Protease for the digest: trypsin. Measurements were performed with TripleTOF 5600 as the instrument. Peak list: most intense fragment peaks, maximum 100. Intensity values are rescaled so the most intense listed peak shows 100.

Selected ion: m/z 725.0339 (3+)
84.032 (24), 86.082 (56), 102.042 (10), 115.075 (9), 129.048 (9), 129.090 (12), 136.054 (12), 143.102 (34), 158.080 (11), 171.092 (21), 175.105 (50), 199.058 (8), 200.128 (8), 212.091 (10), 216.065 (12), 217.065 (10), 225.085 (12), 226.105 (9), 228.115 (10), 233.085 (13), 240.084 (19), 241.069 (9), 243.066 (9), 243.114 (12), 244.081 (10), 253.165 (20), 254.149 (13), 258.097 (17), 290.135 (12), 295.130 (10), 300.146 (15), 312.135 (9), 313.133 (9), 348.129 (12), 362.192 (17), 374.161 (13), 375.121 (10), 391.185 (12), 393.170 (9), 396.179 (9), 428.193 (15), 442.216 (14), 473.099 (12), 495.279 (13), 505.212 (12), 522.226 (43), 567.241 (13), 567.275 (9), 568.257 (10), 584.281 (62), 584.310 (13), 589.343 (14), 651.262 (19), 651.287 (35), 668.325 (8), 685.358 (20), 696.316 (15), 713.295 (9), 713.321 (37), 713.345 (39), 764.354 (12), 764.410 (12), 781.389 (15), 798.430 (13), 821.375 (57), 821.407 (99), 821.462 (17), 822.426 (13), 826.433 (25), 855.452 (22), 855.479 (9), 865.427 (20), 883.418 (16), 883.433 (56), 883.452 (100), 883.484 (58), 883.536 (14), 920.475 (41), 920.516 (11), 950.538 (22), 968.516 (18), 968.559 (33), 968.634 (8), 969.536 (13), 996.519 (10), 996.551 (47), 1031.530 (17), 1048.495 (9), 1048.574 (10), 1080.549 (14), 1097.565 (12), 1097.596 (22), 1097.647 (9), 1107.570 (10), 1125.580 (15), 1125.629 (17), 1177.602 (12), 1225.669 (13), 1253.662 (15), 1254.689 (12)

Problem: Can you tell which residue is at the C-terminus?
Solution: R, arginine.

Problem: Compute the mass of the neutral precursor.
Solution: 2172.080 Da, which is the difference m/z − 1.00728 multiplied by 3.

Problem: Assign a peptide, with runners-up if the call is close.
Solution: RPNTDELGLEQVGIEMTDR, 0.99

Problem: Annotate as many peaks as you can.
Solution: 374.161 is y(3)-NH3 | 442.216 is b(8)^2 | 505.212 is y(4)-NH3 | 522.226 is y(4) | 567.241 is b(5)-NH3 | 584.281 is b(5) | 651.287 is y(5) | 668.325 is b(12)-NH3^2 | 713.321 is b(6) | 764.354 is y(6) | 821.375 is y(7) | 826.433 is b(15)^2 | 865.427 is b(8)-H2O | 883.418 is b(16)-NH3^2 | 883.433 is b(8) | 968.516 is a(9) | 996.519 is b(9) | 1048.495 is y(9)

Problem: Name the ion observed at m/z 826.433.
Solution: It is b(15)^2 at m/z 826.433: the first 15 residues (RPNTDELGLEQVGIE), charge 2+.

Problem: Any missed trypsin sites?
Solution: No site was missed.

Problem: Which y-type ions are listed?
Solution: y4, y5, y6, y7 and y9.